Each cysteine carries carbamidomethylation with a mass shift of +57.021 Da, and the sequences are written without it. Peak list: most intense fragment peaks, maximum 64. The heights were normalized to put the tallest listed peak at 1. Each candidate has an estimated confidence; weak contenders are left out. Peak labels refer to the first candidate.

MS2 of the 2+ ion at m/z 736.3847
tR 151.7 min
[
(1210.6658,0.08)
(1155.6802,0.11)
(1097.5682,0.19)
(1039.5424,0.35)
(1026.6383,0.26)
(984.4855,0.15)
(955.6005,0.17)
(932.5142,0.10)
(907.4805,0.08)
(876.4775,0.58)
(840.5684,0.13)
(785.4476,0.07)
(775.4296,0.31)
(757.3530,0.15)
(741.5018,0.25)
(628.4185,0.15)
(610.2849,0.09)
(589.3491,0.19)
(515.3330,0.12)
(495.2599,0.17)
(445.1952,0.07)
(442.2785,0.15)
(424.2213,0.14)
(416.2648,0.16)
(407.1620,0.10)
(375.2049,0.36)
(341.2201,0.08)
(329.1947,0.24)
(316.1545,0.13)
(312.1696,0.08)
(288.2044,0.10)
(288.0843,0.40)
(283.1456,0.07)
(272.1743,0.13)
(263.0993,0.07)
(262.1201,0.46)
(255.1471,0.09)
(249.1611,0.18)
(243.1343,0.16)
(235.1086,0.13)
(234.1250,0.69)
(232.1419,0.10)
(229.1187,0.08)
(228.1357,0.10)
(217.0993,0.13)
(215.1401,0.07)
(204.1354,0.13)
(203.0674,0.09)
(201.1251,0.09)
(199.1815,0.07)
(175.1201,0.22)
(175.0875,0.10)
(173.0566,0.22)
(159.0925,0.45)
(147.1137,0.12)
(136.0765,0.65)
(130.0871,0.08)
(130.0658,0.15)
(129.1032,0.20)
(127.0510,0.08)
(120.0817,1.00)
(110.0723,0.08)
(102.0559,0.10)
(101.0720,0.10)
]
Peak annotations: 147.1137 -> y1; 204.1354 -> y2; 424.2213 -> y4; 495.2599 -> y5; 610.2849 -> y6; 757.3530 -> y7; 984.4855 -> y9; 1097.5682 -> y10; 262.1201 -> b2; 375.2049 -> b3; 129.1032 -> y1-H2O; 130.0871 -> y1-NH3; 234.1250 -> a2; 341.2201 -> int(IIN); 120.0817 -> imm. F; 136.0765 -> imm. Y
Top hit: NFIINLFDAGYGK
ID confidence: firm
Close rivals: nothing close
Formula: C70H102N16O19
Calculated monoisotopic mass: 1470.7507 Da
Error: +2.8 ppm
Matched intensity: 39%
Bond coverage: 9 of 12
From protein: Ribosome-recycling factor, mitochondrial (CAALFM_CR03950WA, Q5A6S7)
Taxon: Candida albicans
Probable co-eluting peptide: SDLEADVLLVAIGR, charge 2, m/z 735.92; its peaks: 175.1201 -> y1; 203.0674 -> b2; 232.1419 -> y2; 316.1545 -> b3; 416.2648 -> y4; 445.1952 -> b4; 515.3330 -> y5; 628.4185 -> y6; 741.5018 -> y7; 840.5684 -> y8; 955.6005 -> y9; 1026.6383 -> y10; 1155.6802 -> y11

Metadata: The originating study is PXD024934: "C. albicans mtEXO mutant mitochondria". Species: Candida albicans. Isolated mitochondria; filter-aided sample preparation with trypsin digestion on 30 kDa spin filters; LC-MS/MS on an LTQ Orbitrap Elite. Sample conditions: material: isolated mitochondria; extract: FASP trypsin digest. Proteins were cut into peptides with trypsin. Tandem mass spectra were obtained on LTQ Orbitrap Elite by means of HCD fragmentation.